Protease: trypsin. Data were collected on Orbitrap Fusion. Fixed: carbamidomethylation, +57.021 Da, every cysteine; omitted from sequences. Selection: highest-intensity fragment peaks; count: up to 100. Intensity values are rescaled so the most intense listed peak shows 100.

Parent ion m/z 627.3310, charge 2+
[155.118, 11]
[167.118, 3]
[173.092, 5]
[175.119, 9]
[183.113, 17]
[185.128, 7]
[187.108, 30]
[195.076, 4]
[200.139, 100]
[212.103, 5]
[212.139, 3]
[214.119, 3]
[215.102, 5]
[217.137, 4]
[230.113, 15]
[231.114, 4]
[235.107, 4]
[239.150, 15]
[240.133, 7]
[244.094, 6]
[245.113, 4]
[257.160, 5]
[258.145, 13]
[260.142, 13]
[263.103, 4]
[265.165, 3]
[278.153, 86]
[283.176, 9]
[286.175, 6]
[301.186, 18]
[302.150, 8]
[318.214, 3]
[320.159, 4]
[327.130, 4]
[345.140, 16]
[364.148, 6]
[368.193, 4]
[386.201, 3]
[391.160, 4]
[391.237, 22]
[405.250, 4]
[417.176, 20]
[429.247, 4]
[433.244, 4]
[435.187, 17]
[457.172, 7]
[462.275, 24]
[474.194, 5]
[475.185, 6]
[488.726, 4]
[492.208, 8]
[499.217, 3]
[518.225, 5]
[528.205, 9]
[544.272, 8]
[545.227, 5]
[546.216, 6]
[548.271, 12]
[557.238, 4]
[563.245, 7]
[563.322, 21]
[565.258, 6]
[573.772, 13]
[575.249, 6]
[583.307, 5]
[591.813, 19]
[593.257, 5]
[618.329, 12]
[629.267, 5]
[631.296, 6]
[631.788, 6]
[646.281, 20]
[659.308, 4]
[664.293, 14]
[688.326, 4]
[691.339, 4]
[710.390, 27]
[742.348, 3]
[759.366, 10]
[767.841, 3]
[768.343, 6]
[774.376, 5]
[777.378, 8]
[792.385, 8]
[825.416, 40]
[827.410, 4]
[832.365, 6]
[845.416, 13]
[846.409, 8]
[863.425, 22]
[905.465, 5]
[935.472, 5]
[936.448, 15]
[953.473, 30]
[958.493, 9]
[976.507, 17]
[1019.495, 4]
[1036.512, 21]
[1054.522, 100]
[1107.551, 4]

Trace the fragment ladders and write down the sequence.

The 2+ precursor at m/z 627.3310 corresponds to a neutral mass of 1252.647 Da.

y ions in order from the C-terminus, measured from water plus a proton (19.018):
y2 278.153: +259.135 = a mass that would fit K + M
y3 391.237: +113.084 = L/I
y4 462.275: +71.038 = A
y5 563.322: +101.047 = T
y6 710.390: +147.068 = F
y7 825.416: +115.026 = D
y8 953.473: +128.057 = Q
y9 1054.522: +101.049 = T
Last y ion to MH+: 199.13 = a mass that would fit A + K

Reading the b ions from the N-terminus, with a proton (1.007) as the start:
b2 200.139: +199.132 = a mass that would fit A + K
b3 301.186: +101.047 = T
b4 429.247: +128.061 = Q
b5 544.272: +115.025 = D
b6 691.339: +147.067 = F
b7 792.385: +101.046 = T
b8 863.425: +71.040 = A
b9 976.507: +113.082 = L/I
b10 1107.551: +131.044 = M
Taking water and the last b ion from MH+ leaves 128.09 = K

The steps fix <199.132>TQDFTALMK, where a mass stands for residues that they leave open. Any L could be I.

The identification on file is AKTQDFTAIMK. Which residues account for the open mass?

- AK: calculated 199.132, observed 199.132
Calculated mass 1252.649 Da; observed 1252.647 Da.

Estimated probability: 99%
Labelled peaks: 173.092 (int TA), 183.113 (b2-17), 185.128 (int AI), 200.139 (b2), 212.103 (int TQ-18), 230.113 (int TQ), 235.107 (int DF-28), 244.094 (int QD), 260.142 (y2-18), 263.103 (int DF), 278.153 (y2), 283.176 (b3-18), 286.175 (int TAI), 301.186 (b3), 302.150 (int FTA-18), 320.159 (int FTA), 327.130 (int TQD-18), 345.140 (int TQD), 364.148 (int DFT), 391.160 (int QDF), 391.237 (y3), 429.247 (b4), 433.244 (int FTAI), 435.187 (int DFTA), 462.275 (y4), 492.208 (int TQDF), 544.272 (b5), 563.322 (y5), 591.813 (y10^2), 618.329 (p-18^2), 691.339 (b6), 710.390 (y6), 774.376 (b7-18), 792.385 (b7), 825.416 (y7), 845.416 (b8-18), 863.425 (b8), 935.472 (y8-18), 936.448 (y8-17), 953.473 (y8), 958.493 (b9-18), 976.507 (b9), 1036.512 (y9-18), 1054.522 (y9), 1107.551 (b10)